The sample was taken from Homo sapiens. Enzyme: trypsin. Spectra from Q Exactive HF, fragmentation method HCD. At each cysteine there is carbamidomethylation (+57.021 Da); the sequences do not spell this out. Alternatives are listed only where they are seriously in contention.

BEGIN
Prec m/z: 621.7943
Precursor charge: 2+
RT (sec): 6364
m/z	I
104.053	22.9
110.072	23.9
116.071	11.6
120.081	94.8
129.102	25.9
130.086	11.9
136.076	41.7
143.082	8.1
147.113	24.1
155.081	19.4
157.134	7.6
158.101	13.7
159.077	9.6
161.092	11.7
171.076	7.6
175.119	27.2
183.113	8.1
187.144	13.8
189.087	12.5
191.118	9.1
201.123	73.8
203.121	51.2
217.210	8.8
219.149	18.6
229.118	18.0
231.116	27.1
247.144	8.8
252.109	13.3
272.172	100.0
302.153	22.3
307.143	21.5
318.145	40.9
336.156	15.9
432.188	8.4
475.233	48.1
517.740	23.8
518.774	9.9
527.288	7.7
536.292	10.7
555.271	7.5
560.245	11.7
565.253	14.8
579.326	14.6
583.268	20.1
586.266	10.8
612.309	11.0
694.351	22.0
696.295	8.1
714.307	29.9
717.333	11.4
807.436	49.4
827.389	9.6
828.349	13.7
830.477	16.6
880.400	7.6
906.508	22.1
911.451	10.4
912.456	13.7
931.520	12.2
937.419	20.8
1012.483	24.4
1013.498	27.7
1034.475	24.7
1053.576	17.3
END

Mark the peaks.
175.12 [y1] | 272.17 [y2] | 828.35 [y6] | 1012.48 [y8] | 231.12 [b2] | 302.15 [b3] | 203.12 [a2] | 104.05 [immonium M] | 136.08 [immonium Y]

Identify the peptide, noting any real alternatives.
MVALYDYDPR
Chance of being right: 0.98
Probably mixed in: GGHMSLMLPGYNQPACK, charge 3, m/z 620.96; its peaks: 147.11 [y1] | 252.11 [b3] | 307.14 [y2] | 475.23 [y4] | 583.27 [b6] | 714.31 [b7] | 717.33 [y6] | 827.39 [b8] | 880.40 [y7] | 937.42 [y8] | 1034.48 [y9]